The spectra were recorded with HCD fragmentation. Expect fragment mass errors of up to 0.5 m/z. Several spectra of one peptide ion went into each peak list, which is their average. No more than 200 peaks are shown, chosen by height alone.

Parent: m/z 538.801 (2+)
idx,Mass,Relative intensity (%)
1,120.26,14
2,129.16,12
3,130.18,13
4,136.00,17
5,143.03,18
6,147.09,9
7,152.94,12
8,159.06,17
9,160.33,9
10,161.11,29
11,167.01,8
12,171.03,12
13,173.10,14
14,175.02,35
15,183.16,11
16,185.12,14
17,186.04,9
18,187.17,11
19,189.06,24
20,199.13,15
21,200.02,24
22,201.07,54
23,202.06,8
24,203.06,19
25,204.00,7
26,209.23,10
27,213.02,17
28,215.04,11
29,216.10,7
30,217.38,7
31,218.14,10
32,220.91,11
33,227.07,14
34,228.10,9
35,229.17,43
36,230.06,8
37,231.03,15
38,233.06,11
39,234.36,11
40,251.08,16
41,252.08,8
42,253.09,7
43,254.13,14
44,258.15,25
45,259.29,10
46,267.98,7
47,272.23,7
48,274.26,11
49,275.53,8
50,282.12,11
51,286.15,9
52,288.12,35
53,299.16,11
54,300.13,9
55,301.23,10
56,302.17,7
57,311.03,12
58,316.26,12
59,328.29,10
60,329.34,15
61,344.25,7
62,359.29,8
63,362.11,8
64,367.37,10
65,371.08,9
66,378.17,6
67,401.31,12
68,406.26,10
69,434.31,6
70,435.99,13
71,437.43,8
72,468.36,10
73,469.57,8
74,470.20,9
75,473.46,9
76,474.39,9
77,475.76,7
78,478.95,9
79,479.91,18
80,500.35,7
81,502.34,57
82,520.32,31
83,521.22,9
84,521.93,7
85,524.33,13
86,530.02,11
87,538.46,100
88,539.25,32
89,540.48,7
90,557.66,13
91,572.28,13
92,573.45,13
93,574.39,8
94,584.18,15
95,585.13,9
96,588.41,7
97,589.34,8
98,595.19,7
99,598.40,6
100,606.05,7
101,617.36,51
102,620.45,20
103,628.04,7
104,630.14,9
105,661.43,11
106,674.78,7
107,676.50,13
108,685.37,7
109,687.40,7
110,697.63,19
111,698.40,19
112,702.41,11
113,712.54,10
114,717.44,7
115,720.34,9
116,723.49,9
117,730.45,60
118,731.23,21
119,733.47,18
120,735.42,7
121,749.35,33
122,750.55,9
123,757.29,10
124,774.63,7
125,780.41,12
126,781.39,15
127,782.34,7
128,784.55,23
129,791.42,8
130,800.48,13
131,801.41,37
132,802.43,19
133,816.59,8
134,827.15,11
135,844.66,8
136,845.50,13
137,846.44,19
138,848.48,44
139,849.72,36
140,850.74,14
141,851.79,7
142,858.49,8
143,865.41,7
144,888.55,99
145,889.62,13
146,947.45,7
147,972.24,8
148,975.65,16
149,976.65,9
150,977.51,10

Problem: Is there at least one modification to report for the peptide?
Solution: No reportable modification.

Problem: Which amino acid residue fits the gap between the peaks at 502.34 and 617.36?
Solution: Taking the difference yields 115.02, in agreement with aspartate (D), residue mass 115.03.

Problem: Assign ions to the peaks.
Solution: 175.02 (y1 +R), 288.12 (y2 +L), 401.31 (y3 +L), 502.34 (y4 +T), 617.36 (y5 +D), 730.45 (y6 +L), 801.41 (y7 +A), 888.55 (y8 +S), 189.06 (b2 +TS), 171.03 (b2-H2O), 258.15 (b3-H2O), 161.11 (a2), 530.02 (precursor-H2O^2), 802.43 (y7 iso1), 889.62 (y8 iso1)

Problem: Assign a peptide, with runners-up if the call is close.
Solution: TSSALDTLLR
Estimated probability: 0.99
Could also be: none close

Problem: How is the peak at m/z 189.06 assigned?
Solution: Peak m/z 189.06 -> b2: the first 2 residues (TS), charge 1+.

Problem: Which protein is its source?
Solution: RNase E specificity factor CsrD (csrD, P13518), residues 195 to 204.

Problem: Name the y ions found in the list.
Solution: y1, y2, y3, y4, y5, y6, y7 and y8.